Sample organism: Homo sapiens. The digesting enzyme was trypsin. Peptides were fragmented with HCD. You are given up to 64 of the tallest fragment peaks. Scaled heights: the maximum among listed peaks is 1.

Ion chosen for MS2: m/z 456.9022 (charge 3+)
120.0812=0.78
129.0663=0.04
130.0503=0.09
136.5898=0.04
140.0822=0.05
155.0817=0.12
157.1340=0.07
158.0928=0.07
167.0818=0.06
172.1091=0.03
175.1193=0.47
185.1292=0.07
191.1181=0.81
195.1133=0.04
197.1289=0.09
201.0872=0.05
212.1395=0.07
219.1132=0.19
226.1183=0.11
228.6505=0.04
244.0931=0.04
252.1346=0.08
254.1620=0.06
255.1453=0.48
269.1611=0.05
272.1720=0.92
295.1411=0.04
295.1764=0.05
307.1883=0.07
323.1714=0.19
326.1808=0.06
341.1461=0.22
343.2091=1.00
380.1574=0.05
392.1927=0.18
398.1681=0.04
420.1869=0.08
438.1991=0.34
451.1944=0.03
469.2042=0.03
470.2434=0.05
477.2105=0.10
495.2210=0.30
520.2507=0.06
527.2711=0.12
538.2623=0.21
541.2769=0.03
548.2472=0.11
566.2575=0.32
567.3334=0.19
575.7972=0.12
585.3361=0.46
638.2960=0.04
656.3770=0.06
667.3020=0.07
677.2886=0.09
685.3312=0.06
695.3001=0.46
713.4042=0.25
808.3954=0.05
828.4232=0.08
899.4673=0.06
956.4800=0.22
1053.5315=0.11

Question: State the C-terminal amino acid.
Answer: R, arginine.

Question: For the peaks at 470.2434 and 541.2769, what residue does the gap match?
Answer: Gap 71.0335: alanine (A), residue mass 71.0371.

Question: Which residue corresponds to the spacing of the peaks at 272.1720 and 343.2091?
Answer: The spacing of 71.0371 matches alanine (A), whose residue mass is 71.0371.

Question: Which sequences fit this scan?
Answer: AFPPGADGAELAPR, near certain

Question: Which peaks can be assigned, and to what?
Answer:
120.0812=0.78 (Imm-F)
129.0663=0.04 (GA internal)
130.0503=0.09 (?)
136.5898=0.04 (y2++)
140.0822=0.05 (?)
155.0817=0.12 (PG internal)
157.1340=0.07 (LA-CO internal)
158.0928=0.07 (y1-NH3)
167.0818=0.06 (?)
172.1091=0.03 (y3++)
175.1193=0.47 (y1)
185.1292=0.07 (LA internal)
191.1181=0.81 (a2)
195.1133=0.04 (PP internal)
197.1289=0.09 (?)
201.0872=0.05 (AE internal)
212.1395=0.07 (?)
219.1132=0.19 (b2)
226.1183=0.11 (PGA internal)
228.6505=0.04 (y4++)
244.0931=0.04 (GAD internal)
252.1346=0.08 (PPG internal)
254.1620=0.06 (y2-H2O)
255.1453=0.48 (y2-NH3)
269.1611=0.05 (?)
272.1720=0.92 (y2)
295.1411=0.04 (?)
295.1764=0.05 (?)
307.1883=0.07 (?)
323.1714=0.19 (PPGA internal)
326.1808=0.06 (y3-NH3)
341.1461=0.22 (PGAD internal)
343.2091=1.00 (y3)
380.1574=0.05 (?)
392.1927=0.18 (?)
398.1681=0.04 (PGADG internal)
420.1869=0.08 (?)
438.1991=0.34 (PPGAD internal)
451.1944=0.03 (?)
469.2042=0.03 (PGADGA internal)
470.2434=0.05 (b5)
477.2105=0.10 (?)
495.2210=0.30 (PPGADG internal)
520.2507=0.06 (?)
527.2711=0.12 (y11++)
538.2623=0.21 (?)
541.2769=0.03 (b6)
548.2472=0.11 (?)
566.2575=0.32 (?)
567.3334=0.19 (?)
575.7972=0.12 (y12++)
585.3361=0.46 (y5)
638.2960=0.04 (b7-H2O)
656.3770=0.06 (y6)
667.3020=0.07 (?)
677.2886=0.09 (?)
685.3312=0.06 (?)
695.3001=0.46 (?)
713.4042=0.25 (?)
808.3954=0.05 (?)
828.4232=0.08 (y8)
899.4673=0.06 (y9)
956.4800=0.22 (y10)
1053.5315=0.11 (y11)